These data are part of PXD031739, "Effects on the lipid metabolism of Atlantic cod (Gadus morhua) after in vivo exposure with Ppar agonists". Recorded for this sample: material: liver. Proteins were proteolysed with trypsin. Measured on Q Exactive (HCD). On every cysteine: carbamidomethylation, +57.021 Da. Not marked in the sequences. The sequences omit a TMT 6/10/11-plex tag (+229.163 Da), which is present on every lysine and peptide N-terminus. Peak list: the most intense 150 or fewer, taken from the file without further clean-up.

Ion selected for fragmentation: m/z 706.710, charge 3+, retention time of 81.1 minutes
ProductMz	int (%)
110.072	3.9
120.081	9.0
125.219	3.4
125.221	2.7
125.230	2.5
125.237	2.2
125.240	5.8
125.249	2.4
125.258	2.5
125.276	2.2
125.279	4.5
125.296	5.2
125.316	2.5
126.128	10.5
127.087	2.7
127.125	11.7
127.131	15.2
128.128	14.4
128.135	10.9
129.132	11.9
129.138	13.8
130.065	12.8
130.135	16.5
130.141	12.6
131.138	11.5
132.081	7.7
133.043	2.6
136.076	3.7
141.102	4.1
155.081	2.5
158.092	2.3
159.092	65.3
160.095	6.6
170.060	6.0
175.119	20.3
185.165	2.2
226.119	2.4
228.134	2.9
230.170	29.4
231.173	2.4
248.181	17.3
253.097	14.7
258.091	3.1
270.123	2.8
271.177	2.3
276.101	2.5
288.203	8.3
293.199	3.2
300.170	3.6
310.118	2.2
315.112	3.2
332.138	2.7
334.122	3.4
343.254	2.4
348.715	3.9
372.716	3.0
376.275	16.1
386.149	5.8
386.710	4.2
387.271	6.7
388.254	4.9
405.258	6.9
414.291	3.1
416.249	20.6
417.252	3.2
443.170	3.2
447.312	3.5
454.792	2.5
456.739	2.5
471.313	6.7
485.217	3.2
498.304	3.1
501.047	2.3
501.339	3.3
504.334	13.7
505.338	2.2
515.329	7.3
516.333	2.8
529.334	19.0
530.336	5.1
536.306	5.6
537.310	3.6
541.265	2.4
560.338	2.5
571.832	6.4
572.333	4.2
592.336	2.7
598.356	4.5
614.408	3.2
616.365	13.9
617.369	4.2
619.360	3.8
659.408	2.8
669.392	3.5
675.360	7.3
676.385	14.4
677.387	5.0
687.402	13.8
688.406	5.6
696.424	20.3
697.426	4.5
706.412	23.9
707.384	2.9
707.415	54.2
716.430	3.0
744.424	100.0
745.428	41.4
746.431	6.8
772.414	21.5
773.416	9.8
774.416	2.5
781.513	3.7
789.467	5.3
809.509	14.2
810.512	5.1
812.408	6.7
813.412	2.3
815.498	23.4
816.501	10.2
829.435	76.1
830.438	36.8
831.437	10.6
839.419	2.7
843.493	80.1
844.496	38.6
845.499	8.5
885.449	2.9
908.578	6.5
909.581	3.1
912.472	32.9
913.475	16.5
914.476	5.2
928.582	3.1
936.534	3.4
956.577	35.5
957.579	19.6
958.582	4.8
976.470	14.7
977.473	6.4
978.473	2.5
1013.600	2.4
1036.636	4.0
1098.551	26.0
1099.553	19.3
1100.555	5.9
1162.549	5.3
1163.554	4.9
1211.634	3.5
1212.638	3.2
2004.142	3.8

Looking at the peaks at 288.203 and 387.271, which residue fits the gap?
The gap comes to 99.068. The residue that fits is valine (V), residue mass 99.068.

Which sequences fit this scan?
WISAGVIWM(ox)GPCQVIR
Conf.: 0.99

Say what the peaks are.
126.128	tag reporter
127.087	GP-CO internal
127.125	tag reporter
127.131	tag reporter
128.128	tag reporter
128.135	tag reporter
129.132	tag reporter
129.138	tag reporter
130.135	tag reporter
130.141	tag reporter
131.138	tag reporter
133.043	imm. C(cam)
155.081	GP internal
158.092	y1-NH3
159.092	imm. W
160.095	imm. W M+1
175.119	y1
228.134	QV internal
230.170	whole tag
231.173	whole tag M+1
258.091	PC internal
271.177	y2-NH3
288.203	y2
300.170	IW internal
315.112	GPC internal
334.122	WM(ox) internal
386.149	PCQ internal
386.710	y6++
387.271	y3
388.254	a1
416.249	b1
417.252	b1 M+1
443.170	GPCQ internal
485.217	PCQV internal
498.304	y4-NH3
501.339	a2
515.329	y4
516.333	y4 M+1
529.334	b2
530.336	b2 M+1
598.356	b3-H2O
616.365	b3
617.369	b3 M+1
659.408	a4
669.392	b4-H2O
675.360	y5
687.402	b4
688.406	b4 M+1
716.430	a5
744.424	b5
745.428	b5 M+1
746.431	b5 M+2
772.414	y6
773.416	y6 M+1
774.416	y6 M+2
812.408	y7-NH3
813.412	y7-NH3 M+1
815.498	a6
816.501	a6 M+1
829.435	y7
830.438	y7 M+1
831.437	y7 M+2
843.493	b6
844.496	b6 M+1
845.499	b6 M+2
912.472	y8-CH4SO
913.475	y8-CH4SO M+1
914.476	y8-CH4SO M+2
928.582	a7
956.577	b7
957.579	b7 M+1
958.582	b7 M+2
976.470	y8
977.473	y8 M+1
978.473	y8 M+2
1098.551	y9-CH4SO
1099.553	y9-CH4SO M+1
1100.555	y9-CH4SO M+2
1162.549	y9
1163.554	y9 M+1
1211.634	y10-CH4SO
1212.638	y10-CH4SO M+1

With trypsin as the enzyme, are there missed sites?
None.

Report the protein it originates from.
Sushi domain-containing protein (A0A8C5C9L1), residues 337 to 352.

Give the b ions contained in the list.
b1, b2, b3, b4, b5, b6 and b7.